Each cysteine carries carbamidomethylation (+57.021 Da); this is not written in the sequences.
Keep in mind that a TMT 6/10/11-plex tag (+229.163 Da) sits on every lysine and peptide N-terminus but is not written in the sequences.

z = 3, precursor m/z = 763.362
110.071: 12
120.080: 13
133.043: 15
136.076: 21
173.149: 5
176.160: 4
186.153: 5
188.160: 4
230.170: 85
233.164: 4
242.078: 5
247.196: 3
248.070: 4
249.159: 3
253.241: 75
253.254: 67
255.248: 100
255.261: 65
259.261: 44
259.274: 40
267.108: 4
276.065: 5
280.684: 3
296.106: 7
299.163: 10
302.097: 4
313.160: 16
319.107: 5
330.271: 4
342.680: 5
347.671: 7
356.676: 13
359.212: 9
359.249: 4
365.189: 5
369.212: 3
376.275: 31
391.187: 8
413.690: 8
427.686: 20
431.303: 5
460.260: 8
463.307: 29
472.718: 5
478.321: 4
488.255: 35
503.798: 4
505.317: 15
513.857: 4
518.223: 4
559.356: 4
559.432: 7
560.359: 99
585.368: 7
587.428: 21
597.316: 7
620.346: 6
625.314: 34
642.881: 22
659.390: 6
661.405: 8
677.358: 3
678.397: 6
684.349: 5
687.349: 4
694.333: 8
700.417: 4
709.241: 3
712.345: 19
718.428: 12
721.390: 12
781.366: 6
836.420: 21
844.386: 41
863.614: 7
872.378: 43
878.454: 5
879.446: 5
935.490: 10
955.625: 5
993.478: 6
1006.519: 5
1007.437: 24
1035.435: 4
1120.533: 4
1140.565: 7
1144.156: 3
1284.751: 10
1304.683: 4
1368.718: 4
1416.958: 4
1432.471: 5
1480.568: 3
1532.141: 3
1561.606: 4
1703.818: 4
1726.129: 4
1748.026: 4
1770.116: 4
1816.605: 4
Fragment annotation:
* 110.071 = imm(H)
* 120.080 = imm(F)
* 133.043 = imm(C(cam))
* 136.076 = imm(Y)
* 230.170 = tag ion
* 280.684 = y3(2+)
* 313.160 = b3(2+)
* 319.107 = int CGT
* 347.671 = b4-18(2+)
* 356.676 = b4(2+)
* 359.212 = b1
* 359.249 = y1-17
* 376.275 = y1
* 427.686 = b5-18(2+)
* 460.260 = a2
* 463.307 = y2
* 488.255 = b2
* 518.223 = b6(2+)
* 560.359 = y3
* 597.316 = a3
* 625.314 = b3
* 661.405 = y4
* 684.349 = a4
* 694.333 = b4-18
* 700.417 = y5-18
* 712.345 = b4
* 718.428 = y5
* 844.386 = a5
* 872.378 = b5
* 878.454 = y6
* 993.478 = y7
* 1035.435 = b6
* 1140.565 = y8
ID: EEHSCYLFDCGTPSK, 0.99
Matched intensity: 45%; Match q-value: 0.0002; Order taken from the database: none

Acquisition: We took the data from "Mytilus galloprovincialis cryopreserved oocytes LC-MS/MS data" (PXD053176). Organism(s): Mytilus galloprovincialis. Protein extraction, acetone precipitation, TCEP reduction, iodoacetamide alkylation, trypsin digestion, TMT10plex labelling, multiplexing and pre-fractionation into 8 fractions; LC-ESI-MS/MS on an LTQ Orbitrap Elite. Sample details: material: oocytes; multiplexed conditions: seawater control, DMSO 1.5 M, ethylene glycol 1.5 M, each cryoprotectant with flash freezing or monitored slow freezing; fraction: 3. Digestion: trypsin. The peptides were measured on LTQ Orbitrap Elite.